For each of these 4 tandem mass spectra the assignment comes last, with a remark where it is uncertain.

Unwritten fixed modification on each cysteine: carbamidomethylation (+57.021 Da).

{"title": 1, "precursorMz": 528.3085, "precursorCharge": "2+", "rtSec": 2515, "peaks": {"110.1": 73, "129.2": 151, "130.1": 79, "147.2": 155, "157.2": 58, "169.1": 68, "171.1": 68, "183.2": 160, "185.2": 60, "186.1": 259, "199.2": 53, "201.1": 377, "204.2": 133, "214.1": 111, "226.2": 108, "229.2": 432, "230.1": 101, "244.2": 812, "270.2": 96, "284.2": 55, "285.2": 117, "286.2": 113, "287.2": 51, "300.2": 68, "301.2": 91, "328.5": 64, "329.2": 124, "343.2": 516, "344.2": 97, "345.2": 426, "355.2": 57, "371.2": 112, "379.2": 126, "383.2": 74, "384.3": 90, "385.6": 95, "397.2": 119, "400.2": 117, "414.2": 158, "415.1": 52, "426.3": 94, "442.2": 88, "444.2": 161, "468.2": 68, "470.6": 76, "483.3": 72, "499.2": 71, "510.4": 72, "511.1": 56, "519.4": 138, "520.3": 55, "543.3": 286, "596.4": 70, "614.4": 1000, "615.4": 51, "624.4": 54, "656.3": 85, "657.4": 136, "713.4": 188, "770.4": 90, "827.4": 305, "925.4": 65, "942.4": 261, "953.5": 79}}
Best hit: LDNVAVVTPK - very strong
Bonds covered: 9 of 9; Taxon: Salmonella phage; Precursor neutral mass: 1054.602 Da
Ions assigned: y1 147.2 | y2 244.2 | y3 345.2 | y4 444.2 | y5 543.3 | y6 614.4 | y7 713.4 | y8 827.4 | y9 942.4 | b2 229.2 | b3 343.2 | b4 442.2 | y1-H2O 129.2 | y2-H2O 226.2 | y4-H2O 426.3 | y6-H2O 596.4 | y9-NH3 925.4 | a2 201.1 | a4 or y8^2 414.2 | precursor-H2O^2 519.4 | y6 13C 615.4

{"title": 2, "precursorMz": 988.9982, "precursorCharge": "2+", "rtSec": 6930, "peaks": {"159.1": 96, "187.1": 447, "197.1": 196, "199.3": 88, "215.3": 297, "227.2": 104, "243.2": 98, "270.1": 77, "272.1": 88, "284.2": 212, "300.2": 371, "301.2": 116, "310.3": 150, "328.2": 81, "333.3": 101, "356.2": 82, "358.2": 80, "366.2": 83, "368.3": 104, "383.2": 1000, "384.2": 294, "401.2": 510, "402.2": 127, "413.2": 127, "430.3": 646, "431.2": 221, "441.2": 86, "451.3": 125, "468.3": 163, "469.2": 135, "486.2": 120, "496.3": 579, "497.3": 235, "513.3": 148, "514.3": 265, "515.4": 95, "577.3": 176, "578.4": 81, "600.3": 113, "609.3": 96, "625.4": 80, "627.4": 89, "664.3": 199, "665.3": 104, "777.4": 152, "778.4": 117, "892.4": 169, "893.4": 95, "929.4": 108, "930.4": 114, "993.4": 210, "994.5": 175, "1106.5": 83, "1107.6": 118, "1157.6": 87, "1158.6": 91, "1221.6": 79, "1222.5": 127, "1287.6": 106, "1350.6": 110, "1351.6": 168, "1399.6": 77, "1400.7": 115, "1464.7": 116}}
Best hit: GELTIIEDLTDLSM(ox)PWK - very strong
Bonds covered: 14 of 16; Taxon: Salmonella phage; Precursor neutral mass: 1975.982 Da
Ions assigned: y2 333.3 | y3 430.3 | y4 577.3 | y5 664.3 | y6 777.4 | y7 892.4 | y8 993.4 | y9 1106.5 | y10 1221.6 | y11 1350.6 | b2 187.1 | b3 300.2 | b4 401.2 | b5 514.3 | b6 627.4 | b13 1400.7 | y3-NH3 413.2 | b4-H2O 383.2 | b5-H2O 496.3 | b6-H2O 609.3 | a3 272.1 | a5 486.2 | b4-H2O 13C 384.2 | b4 13C 402.2 | y3 13C 431.2 | b5-H2O 13C 497.3 | b5 13C 515.4 | y4 13C 578.4 | y5 13C 665.3 | y7 13C 893.4

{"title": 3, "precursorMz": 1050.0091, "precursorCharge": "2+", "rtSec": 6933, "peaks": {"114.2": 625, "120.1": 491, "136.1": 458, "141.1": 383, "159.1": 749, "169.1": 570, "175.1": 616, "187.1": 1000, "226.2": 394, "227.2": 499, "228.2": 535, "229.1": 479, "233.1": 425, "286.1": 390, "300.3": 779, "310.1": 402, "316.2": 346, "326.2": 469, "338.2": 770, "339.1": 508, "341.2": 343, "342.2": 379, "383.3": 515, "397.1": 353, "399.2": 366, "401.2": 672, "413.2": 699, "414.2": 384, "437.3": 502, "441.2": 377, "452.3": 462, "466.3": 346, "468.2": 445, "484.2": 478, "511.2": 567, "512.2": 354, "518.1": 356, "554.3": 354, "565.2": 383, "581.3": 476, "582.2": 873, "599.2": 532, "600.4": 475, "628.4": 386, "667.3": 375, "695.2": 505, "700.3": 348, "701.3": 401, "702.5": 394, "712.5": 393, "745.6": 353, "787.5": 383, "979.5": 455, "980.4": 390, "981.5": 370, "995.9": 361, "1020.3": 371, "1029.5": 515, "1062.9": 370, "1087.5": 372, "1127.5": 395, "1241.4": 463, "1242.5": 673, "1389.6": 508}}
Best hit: SVLNNALFNFM(ox)MTYVYR - weak; SVLNNALFNFMM(ox)TYVYR - weak
Localization is not certain.
Taxon: Salmonella phage; Precursor neutral mass: 2098.004 Da
Ions assigned (best match): y1 175.1 | y2 338.2 | y3 437.3 | y4 600.4 | y5 701.3 | y7 979.5 | b2 187.1 | b3 300.3 | b6 599.2 | b7 712.5 | b2-H2O 169.1 | b5-NH3 511.2 | a2 159.1 | imm. F 120.1 | imm. Y 136.1

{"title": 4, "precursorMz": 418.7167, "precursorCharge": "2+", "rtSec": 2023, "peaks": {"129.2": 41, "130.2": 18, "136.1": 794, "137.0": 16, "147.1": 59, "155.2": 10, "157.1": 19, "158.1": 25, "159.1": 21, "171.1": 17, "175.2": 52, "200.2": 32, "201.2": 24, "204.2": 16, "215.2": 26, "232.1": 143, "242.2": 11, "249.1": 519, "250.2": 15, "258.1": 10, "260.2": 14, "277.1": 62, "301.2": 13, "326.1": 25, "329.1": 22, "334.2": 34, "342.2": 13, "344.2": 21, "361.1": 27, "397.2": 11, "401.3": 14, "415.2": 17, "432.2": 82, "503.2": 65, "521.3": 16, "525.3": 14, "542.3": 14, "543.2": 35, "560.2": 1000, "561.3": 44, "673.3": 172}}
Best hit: YLGAAEGR - very strong
Bonds covered: 7 of 7; Taxon: Salmonella phage; Precursor neutral mass: 835.419 Da
Ions assigned: y1 175.2 | y2 232.1 | y3 361.1 | y4 432.2 | y5 503.2 | y6 560.2 | y7 673.3 | b2 277.1 | b3 334.2 | y1-NH3 158.1 | y2-NH3 215.2 | y3-NH3 344.2 | y6-NH3 543.2 | a2 249.1 | y6 13C 561.3

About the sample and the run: The sample was obtained from Salmonella phage SPN3US. Conditions of this sample: material: cells; medium: M9CA medium with glucose. Proteolysis: trypsin. What were the spectra measured on? Orbitrap Fusion Lumos. Fragment masses are of low resolution, good to about 0.5 m/z.